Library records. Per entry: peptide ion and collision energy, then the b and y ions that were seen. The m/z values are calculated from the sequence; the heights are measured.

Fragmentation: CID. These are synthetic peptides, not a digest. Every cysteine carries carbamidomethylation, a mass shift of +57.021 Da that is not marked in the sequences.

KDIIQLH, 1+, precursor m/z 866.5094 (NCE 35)
269.16: 10 y2
357.21: 40 b3
397.22: 50 y3
470.30: 80 b4
510.30: 40 y4
598.36: 160 b5
623.39: 250 y5
711.44: 1000 b6
738.41: 90 y6

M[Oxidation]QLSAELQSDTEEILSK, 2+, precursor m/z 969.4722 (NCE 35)
276.10: 30 b2
347.23: 180 y3
389.19: 260 b3
460.31: 100 y4
476.22: 90 b4
511.26: 20 y9 2+
547.25: 40 b5
589.36: 100 y5
631.83: 20 y11 2+
676.30: 200 b6
696.35: 10 y12 2+
718.40: 80 y6
789.38: 240 b7
819.45: 150 y7
831.93: 40 y15 2+
895.95: 30 y16 2+
917.44: 340 b8
934.47: 290 y8
1004.47: 100 b9
1021.50: 1000 y9
1119.50: 80 b10
1149.56: 710 y10
1220.55: 30 b11
1262.65: 670 y11
1349.59: 60 b12
1391.69: 440 y12
1462.73: 330 y13
1478.63: 90 b13
1549.76: 530 y14
1591.72: 180 b14
1662.84: 180 y15
1704.80: 90 b15
1791.83: 20 b16

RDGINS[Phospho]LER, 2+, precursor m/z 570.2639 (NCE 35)
175.12: 160 y1
272.14: 1000 b2
304.16: 100 y2
329.16: 30 b3
362.14: 30 b6 2+
406.19: 20 y6 2+
417.25: 360 y3
418.69: 70 b7 2+
434.70: 20 y7 2+
442.24: 170 b4
492.21: 90 y8 2+
556.28: 120 b5
584.24: 60 y4
698.29: 40 y5
723.28: 20 b6
811.37: 20 y6
868.39: 590 y7
965.41: 160 b8
983.42: 50 y8